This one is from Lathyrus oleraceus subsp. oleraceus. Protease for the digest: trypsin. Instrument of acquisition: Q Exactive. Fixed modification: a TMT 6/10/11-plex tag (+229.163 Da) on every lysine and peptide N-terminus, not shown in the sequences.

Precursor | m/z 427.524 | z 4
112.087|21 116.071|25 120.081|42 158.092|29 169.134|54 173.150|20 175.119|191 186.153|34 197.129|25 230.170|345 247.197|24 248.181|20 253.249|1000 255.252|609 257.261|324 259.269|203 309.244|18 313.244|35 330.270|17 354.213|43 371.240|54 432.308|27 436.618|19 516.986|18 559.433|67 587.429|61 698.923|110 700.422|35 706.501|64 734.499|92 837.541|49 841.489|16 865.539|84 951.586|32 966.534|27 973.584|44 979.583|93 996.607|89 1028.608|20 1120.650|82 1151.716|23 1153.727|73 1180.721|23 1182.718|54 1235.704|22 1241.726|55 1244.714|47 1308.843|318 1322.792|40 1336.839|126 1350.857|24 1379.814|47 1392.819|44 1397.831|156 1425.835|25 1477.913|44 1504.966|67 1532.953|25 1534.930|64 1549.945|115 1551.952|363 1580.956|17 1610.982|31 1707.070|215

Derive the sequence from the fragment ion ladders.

The precursor's neutral mass is 1706.067 Da, given m/z 427.524 and charge 4+.

The y-ion series, read from the C-terminus, with a start of 19.018 (water plus a proton):
y1 175.119: +156.101 = R
y3 371.240: +196.121 = maybe P + V; order not shown
y(n) 973.584: +602.344 = unidentified residues
y(n) 1120.650: +147.066 = F
Delta (MH+ - last y): 586.42 = K(+229.16) with the terminal +229.16

Beginning at a proton (1.007), read the b ions from the N-terminus:
b1 587.429: +586.422 = K(+229.16) with the terminal +229.16
b2 734.499: +147.070 = F
b3 865.539: +131.040 = M
b4 979.583: +114.044 = N
b5 1336.839: +357.256 = K(+229.16)
b7 1532.953: +196.114 = maybe P + V; order not shown
MH+ less water exceeds the last b ion by 156.11, corresponding to R

So far the sequence reads KFMNK[196.114 Da]R, with masses in place of the unread parts.

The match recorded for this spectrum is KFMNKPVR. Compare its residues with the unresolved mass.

Gap 196.114 -> PV (196.121)
The whole peptide comes to 1706.063 Da, against 1706.067 measured.

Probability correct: 0.99
Fragment annotation:
  112.087 Imm-R-NH3
  120.081 Imm-F
  158.092 y1-NH3
  175.119 y1
  230.170 tag ion
  354.213 y3-NH3
  371.240 y3
  559.433 a1
  587.429 b1
  706.501 a2
  734.499 b2
  837.541 a3
  865.539 b3
  951.586 a4
  973.584 y6
  979.583 b4
  1120.650 y7
  1308.843 a5
  1336.839 b5
  1504.966 a7
  1532.953 b7
  1707.070 precursor